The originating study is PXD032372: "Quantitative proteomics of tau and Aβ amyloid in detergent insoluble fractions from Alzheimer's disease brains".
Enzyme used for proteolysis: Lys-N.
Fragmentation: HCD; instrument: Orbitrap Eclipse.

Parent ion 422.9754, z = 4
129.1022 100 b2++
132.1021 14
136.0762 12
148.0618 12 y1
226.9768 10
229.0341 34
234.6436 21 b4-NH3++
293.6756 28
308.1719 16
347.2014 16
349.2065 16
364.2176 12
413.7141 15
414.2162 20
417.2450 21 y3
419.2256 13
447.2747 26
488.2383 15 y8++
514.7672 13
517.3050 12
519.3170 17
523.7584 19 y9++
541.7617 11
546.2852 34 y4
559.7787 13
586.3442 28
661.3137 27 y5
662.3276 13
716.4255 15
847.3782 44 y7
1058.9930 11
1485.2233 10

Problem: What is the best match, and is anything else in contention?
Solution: KKLDSAAKDADERIE (prob. 99%)

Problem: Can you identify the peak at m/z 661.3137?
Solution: m/z 661.3137 is y5: the last 5 residues (DERIE), charge 1+.